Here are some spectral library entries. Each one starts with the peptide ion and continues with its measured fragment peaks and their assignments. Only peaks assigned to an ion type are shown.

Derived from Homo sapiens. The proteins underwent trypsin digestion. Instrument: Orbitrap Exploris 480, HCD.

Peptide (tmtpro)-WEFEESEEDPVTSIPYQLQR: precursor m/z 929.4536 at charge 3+
[120.081,20] "Imm-F"
[136.076,4] "Imm-Y"
[158.092,2] "y1-17"
[159.092,2] "Imm-W"
[169.133,29] "internal-PV-28"
[171.076,4] "internal-TS-18"
[175.119,18] "y1"
[185.092,3] "internal-DP-28"
[189.087,6] "internal-TS"
[197.128,15] "internal-PV"
[199.071,7] "internal-ES-18"
[201.123,3] "internal-VT"
[213.087,5] "internal-DP"
[217.082,10] "internal-ES"
[233.128,6] "internal-PY-28"
[241.082,6] "internal-EE-18"
[242.150,3] "internal-QL"
[245.077,3] "internal-ED"
[259.092,5] "internal-EE"
[261.123,6] "internal-PY"
[277.118,4] "internal-EF"
[280.165,8] "internal-PVT-18"
[286.151,3] "y2-17"
[292.129,3] "internal-YQ"
[298.176,7] "internal-PVT"
[303.177,5] "y2"
[305.214,8] "intact tag"
[312.155,3] "internal-DPV"
[328.114,5] "internal-EES-18"
[342.130,2] "internal-EDP"
[346.124,3] "internal-EES"
[385.208,3] "internal-PVTS"
[389.182,17] "internal-PYQ"
[402.721,4] "y6^2+"
[416.262,6] "y3"
[461.151,4] "internal-SEED"
[463.299,3] "a1"
[491.294,15] "b1"
[502.267,5] "internal-IPYQ"
[527.292,2] "y4-17"
[544.320,5] "y4"
[592.340,2] "a2"
[620.336,28] "b2"
[630.325,2] "internal-PYQLQ"
[707.384,6] "y5"
[739.410,4] "a3"
[767.405,23] "b3"
[787.410,8] "y6-17"
[804.436,100] "y6"
[868.451,4] "a4"
[896.447,28] "b4"
[917.520,9] "y7"
[997.494,3] "a5"
[1004.552,18] "y8"
[1025.490,22] "b5"
[1094.511,6] "b6-18"
[1105.600,27] "y9"
[1112.522,8] "b6"
[1204.668,5] "y10"
[1223.552,3] "b7-18"
[1241.566,6] "b7"
[1301.722,18] "y11"
[1370.606,6] "b8"
[1467.623,4] "b9-18"
[1485.634,21] "b9"
How sure: very strong, 99%

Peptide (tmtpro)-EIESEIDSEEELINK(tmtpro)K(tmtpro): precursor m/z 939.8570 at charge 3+
[305.214,76] "intact tag"
[330.166,8] "internal-IES"
[332.108,8] "internal-DSE"
[406.262,24] "a1"
[434.256,100] "b1"
[442.314,8] "y2^2+"
[451.319,89] "y1"
[499.336,16] "y3^2+"
[519.347,9] "a2"
[547.340,46] "b2"
[555.877,7] "y4^2+"
[612.419,9] "y5^2+"
[648.389,8] "a3"
[676.383,64] "b3"
[745.403,10] "b4-18"
[763.411,22] "b4"
[849.497,8] "y9^2+"
[864.464,10] "a5"
[874.445,9] "b5-18"
[883.619,20] "y2"
[892.457,89] "b5"
[997.665,56] "y3"
[1005.541,42] "b6"
[1110.745,29] "y4"
[1120.568,50] "b7"
[1184.117,7] "b15^2+"
[1207.600,13] "b8"
[1223.834,13] "y5"
[1336.647,14] "b9"
[1465.684,10] "b10"
[1594.728,21] "b11"
[1707.813,12] "b12"
[1820.903,9] "b13"
How sure: very strong, 99%

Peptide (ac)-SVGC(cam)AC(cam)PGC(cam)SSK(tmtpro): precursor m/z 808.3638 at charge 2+
[155.081,8] "internal-PG"
[157.097,4] "internal-VG"
[190.064,6] "internal-GC(cam)-28"
[204.080,9] "internal-C(cam)A-28"
[211.108,44] "b2-18"
[218.059,27] "internal-GC(cam)"
[220.075,2] "internal-C(cam)S-28"
[229.118,24] "b2"
[230.096,2] "internal-C(cam)P-28"
[232.075,14] "internal-C(cam)A"
[248.070,2] "internal-C(cam)S"
[258.091,2] "internal-C(cam)P"
[268.129,7] "b3-18"
[286.139,48] "b3"
[289.096,18] "internal-GC(cam)A"
[305.214,10] "intact tag"
[315.112,21] "internal-C(cam)PG"
[317.128,14] "internal-VGC(cam)"
[388.165,8] "internal-VGC(cam)A"
[392.105,7] "internal-C(cam)AC(cam)"
[402.144,3] "internal-PGC(cam)S"
[428.160,5] "b4-18"
[446.170,15] "b4"
[449.126,3] "internal-GC(cam)AC(cam)"
[451.320,31] "y1"
[470.248,20] "y6^2+"
[475.142,3] "internal-C(cam)PGC(cam)"
[499.196,2] "b5-18"
[517.206,6] "b5"
[520.341,2] "y2-18"
[538.352,34] "y2"
[541.257,2] "y7-18^2+"
[550.263,4] "y7^2+"
[607.372,3] "y3-18"
[625.383,46] "y3"
[785.416,17] "y4"
[842.435,31] "y5"
[921.479,4] "y6-18"
[939.488,100] "y6"
[1099.518,8] "y7"
[1170.560,2] "y8"
How sure: very strong, 99%

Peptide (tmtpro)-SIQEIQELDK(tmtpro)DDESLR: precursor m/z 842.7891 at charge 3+
[112.087,4] "Imm-R-17"
[158.092,10] "y1-17"
[173.128,4] "internal-SL-28"
[175.119,66] "y1"
[201.123,4] "internal-SL"
[242.149,7] "internal-IQ"
[258.108,15] "internal-QE"
[271.176,5] "y2-17"
[288.203,9] "y2"
[305.214,24] "intact tag"
[353.182,4] "internal-IQE-18"
[358.208,4] "y3-17"
[364.251,10] "a1"
[371.192,15] "internal-IQE"
[375.235,35] "y3"
[392.246,53] "b1"
[477.336,13] "a2"
[486.267,7] "y4-18"
[487.320,6] "b2-18"
[504.277,100] "y4"
[505.330,39] "b2"
[548.336,4] "internal-DK(tmtpro)"
[583.820,24] "y7^2+"
[602.278,4] "y5-17"
[605.393,5] "a3"
[619.304,87] "y5"
[633.389,43] "b3"
[641.334,4] "y8^2+"
[663.363,4] "internal-DK(tmtpro)D"
[697.875,9] "y9^2+"
[716.320,3] "y6-18"
[717.307,4] "y6-17"
[734.332,15] "y6"
[734.435,12] "a4"
[762.432,82] "b4"
[817.914,4] "y11-17^2+"
[826.429,4] "y11^2+"
[837.119,4] "precursor-17^3+"
[847.520,6] "a5"
[875.515,28] "b5"
[882.966,6] "y12^2+"
[947.492,5] "y13^2+"
[954.534,5] "b11^2+"
[1003.580,13] "b6"
[1011.516,28] "y14^2+"
[1012.038,8] "b12^2+"
[1068.056,5] "y15^2+"
[1068.564,7] "y15^2+ iso1"
[1111.575,4] "b14-17^2+"
[1132.618,12] "b7"
[1166.633,25] "y7"
[1245.704,7] "b8"
[1281.661,12] "y8"
[1360.726,13] "b9"
[1394.750,11] "y9"
[1523.782,14] "y10"
[1633.832,4] "y11-18"
[1634.821,11] "y11-17"
[1651.848,10] "y11"
[1764.933,9] "y12"
[1893.976,5] "y13"
How sure: very strong, 99%

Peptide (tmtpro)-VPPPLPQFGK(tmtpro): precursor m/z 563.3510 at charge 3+
[120.081,100] "Imm-F"
[226.164,3] "y1^2+"
[305.214,11] "intact tag"
[333.155,1] "internal-QFG"
[376.288,2] "a1"
[404.283,11] "b1"
[405.249,3] "internal-PPPL"
[451.320,44] "y1"
[508.341,4] "y2"
[655.409,4] "y3"
[766.440,1] "y4-17"
[880.521,1] "y5"
How sure: very strong, 98%

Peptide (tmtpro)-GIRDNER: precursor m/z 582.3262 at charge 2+
[112.087,16] "Imm-R-17"
[157.108,6] "y1-18"
[158.093,7] "y1-17"
[175.119,100] "y1"
[287.135,11] "y2-17"
[304.162,7] "y2"
[305.215,37] "intact tag"
[362.236,7] "b1"
[401.178,11] "y3-17"
[418.205,41] "y3"
[447.325,3] "a2"
[475.319,9] "b2"
[495.270,8] "b6^2+"
[516.204,5] "y4-17"
[533.233,10] "y4"
[573.323,21] "precursor-18^2+"
[573.814,51] "precursor-17^2+"
[631.422,4] "b3"
[729.421,7] "b4-17"
[746.449,15] "b4"
[843.464,3] "b5-17"
[860.492,5] "b5"
How sure: very strong, 99%